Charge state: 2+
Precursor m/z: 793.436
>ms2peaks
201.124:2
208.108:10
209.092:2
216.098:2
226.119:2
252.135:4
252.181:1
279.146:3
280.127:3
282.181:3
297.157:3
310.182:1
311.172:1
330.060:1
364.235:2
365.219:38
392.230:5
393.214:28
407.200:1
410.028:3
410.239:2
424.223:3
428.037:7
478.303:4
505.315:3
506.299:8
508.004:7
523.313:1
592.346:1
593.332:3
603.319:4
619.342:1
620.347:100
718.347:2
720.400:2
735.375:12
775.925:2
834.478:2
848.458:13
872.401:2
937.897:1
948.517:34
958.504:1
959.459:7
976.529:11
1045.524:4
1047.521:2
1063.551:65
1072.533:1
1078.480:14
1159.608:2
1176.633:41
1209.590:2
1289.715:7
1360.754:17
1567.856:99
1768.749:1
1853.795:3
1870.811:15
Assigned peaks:
y2 +ER[Label:13C(6)]: 310.182
y3 +N: 424.223
y5 +PV: 620.347
y6 +D: 735.375
y7 +L: 848.458
y9 +SQ: 1063.551
y10 +I: 1176.633
y11 +I: 1289.715
y12 +A: 1360.754
b2 +QP: 226.119
b3 +A: 297.157
b4 +I: 410.239
y3-NH3: 407.200
y5-NH3: 603.319
y6-NH3: 718.347
y8-H2O: 958.504
y10-NH3: 1159.608
b2-H2O: 208.108
b2-NH3: 209.092
b3-H2O: 279.146
b3-NH3: 280.127
b4-H2O: 392.230
b4-NH3: 393.214
b5-H2O: 505.315
b5-NH3: 506.299
b6-H2O: 592.346
b6-NH3: 593.332
b7-H2O: 720.400
b8-NH3: 834.478
b9-H2O: 948.517
internal IS: 201.124
internal SQ: 216.098
internal PAI: 282.181
internal PVN: 311.172
ID: QPAIISQLDPVNER[Label:13C(6)] 99%
PTMs: a heavy SILAC label on R14 | Formula: C62[13C]6H114N20O23 | Theoretical neutral mass: 1584.8567 Da | Intensity explained: 62% | Organism: Homo sapiens | Observed mass: 1584.857 Da

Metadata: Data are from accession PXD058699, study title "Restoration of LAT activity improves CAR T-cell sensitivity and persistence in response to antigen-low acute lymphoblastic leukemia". The biological material was derived from Homo sapiens. Protease for the digest: trypsin. The experiment used Q Exactive HF-X as its mass spectrometer. These are deconvoluted peaks, so an ion of higher charge, the precursor included, can appear at its 1+ m/z.